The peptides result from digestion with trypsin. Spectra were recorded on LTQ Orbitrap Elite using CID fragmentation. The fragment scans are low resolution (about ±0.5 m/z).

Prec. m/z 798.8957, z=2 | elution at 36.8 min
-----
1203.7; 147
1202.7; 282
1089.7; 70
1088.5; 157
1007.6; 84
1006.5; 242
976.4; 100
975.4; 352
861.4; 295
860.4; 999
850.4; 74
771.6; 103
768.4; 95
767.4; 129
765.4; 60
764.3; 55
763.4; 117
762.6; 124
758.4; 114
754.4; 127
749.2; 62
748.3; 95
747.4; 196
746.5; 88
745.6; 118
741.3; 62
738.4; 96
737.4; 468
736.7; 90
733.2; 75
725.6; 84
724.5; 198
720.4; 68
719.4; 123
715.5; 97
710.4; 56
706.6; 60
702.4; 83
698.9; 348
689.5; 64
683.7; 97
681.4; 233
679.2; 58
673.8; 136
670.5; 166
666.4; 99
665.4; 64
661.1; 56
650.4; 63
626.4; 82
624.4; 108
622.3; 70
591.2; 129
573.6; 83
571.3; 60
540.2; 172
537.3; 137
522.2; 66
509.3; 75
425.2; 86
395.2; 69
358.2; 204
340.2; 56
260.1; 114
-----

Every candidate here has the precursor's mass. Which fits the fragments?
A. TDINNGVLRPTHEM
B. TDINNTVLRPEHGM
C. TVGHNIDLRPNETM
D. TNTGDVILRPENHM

C, namely TVGHNIDLRPNETM. Matches (b and y ions) = 3 for A, 3 for B, 16 for C and 2 for D.

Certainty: firm, 99%
Peak labels: 591.2 = y5, 747.4 = y6, 860.4 = y7, 975.4 = y8, 1088.5 = y9, 1202.7 = y10, 670.5 = y11 2+, 698.9 = y12 2+, 395.2 = b4, 509.3 = b5, 622.3 = b6, 737.4 = b7, 850.4 = b8, 1006.5 = b9, 673.8 = b12 2+, 724.5 = b13 2+, 719.4 = b7-H2O, 738.4 = b7 M+1, 748.3 = y6 M+1, 861.4 = y7 M+1, 976.4 = y8 M+1, 1007.6 = b9 M+1, 1089.7 = y9 M+1, 1203.7 = y10 M+1